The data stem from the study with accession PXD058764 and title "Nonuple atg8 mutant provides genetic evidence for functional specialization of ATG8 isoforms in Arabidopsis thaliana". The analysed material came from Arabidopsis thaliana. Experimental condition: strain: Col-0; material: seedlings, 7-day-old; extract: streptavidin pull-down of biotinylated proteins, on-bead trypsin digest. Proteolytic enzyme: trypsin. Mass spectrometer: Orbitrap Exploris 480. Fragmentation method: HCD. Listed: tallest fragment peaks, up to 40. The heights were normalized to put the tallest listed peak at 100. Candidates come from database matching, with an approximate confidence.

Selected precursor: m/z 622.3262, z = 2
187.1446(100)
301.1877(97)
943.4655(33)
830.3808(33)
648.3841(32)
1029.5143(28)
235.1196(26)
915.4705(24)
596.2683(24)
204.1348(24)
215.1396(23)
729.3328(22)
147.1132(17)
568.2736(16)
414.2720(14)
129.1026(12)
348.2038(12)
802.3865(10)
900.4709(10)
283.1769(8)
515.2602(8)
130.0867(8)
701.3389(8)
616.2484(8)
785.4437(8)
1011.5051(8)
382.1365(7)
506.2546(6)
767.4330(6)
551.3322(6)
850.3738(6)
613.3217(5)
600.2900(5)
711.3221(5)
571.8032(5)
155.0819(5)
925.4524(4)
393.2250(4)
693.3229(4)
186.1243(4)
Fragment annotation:
147.1132 y1 +K
204.1348 y2 +G
301.1877 y3 +P
414.2720 y4 +L
551.3322 y5 +H
648.3841 y6 +P
785.4437 y7 +H
393.2250 y7²⁺
900.4709 y8 +D
1029.5143 y9 +E
515.2602 y9²⁺
571.8032 y10²⁺ +I
215.1396 b2 +TI
596.2683 b5 +EDH
693.3229 b6 +P
830.3808 b7 +H
943.4655 b8 +L
129.1026 y1-H2O
130.0867 y1-NH3
186.1243 y2-H2O
283.1769 y3-H2O
1011.5051 y9-H2O
506.2546 y9-H2O²⁺
925.4524 b8-H2O
187.1446 a2
568.2736 a5
802.3865 a7
915.4705 a8
613.3217 parent-H2O²⁺
155.0819 internal PG
235.1196 internal HP
348.2038 internal PHL
382.1365 internal EDH
Matches: {"TIEDHPHLPGK": 0.99}
Modifications: none
Chemical formula: C55H86N16O17
Precursor error: +1.7 ppm
Share of listed intensity explained: 91%
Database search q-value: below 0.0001
Measured neutral mass: 1242.638 Da
Specificity: one end was not made by the enzyme